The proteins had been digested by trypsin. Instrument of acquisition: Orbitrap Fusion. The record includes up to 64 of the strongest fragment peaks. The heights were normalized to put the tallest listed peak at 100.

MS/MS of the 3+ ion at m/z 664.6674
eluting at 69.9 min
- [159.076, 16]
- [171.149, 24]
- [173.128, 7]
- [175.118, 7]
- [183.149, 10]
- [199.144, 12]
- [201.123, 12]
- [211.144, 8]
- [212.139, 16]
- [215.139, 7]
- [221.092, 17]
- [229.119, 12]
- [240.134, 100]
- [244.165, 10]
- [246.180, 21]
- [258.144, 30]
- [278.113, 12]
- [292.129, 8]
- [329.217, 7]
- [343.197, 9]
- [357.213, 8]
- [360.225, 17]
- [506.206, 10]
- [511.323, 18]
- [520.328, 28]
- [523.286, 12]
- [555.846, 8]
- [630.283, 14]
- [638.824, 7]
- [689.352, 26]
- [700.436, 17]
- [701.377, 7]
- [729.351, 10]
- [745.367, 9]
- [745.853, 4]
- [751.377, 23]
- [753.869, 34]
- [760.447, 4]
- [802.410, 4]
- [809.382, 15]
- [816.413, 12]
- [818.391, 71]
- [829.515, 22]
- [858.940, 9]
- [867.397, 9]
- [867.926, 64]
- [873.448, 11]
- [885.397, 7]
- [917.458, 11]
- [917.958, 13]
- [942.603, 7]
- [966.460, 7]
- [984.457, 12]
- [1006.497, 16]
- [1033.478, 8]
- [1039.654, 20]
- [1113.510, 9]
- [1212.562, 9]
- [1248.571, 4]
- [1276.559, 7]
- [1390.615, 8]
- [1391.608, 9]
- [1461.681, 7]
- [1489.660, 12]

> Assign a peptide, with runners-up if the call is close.
GTVVEETNRPGTPMYNVK - firm, 99%

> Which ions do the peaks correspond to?
  240.13 b3-H2O
  818.39 y14++
  867.93 y15++
  753.87 y13++
  258.14 b3
  689.35 y12++
  171.15 VV-CO internal
  751.38 y6
  246.18 y2
  360.23 y3
  1006.50 y9
  159.08 b2
  809.38 y14-H2O++
  917.96 y16++ isotope
  201.12 TV internal
  199.14 VV internal
  229.12 VE internal
  278.11 YN internal
  523.29 y4
  917.46 y16++
  506.21 PMYN internal
  343.20 y3-NH3
  357.21 b4
  638.82 y11++
  173.13 TV-CO internal
  329.22 a4

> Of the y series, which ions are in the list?
y2, y3, y4, y6, y9, y11, y12, y13, y14, y15 and y16.

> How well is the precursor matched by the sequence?
The expected m/z is 664.6667, making the error +1.1 ppm.

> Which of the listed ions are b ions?
b2, b3 and b4.

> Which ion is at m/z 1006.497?
The peak at m/z 1006.497 is y9: the last 9 residues (PGTPMYNVK), charge 1+.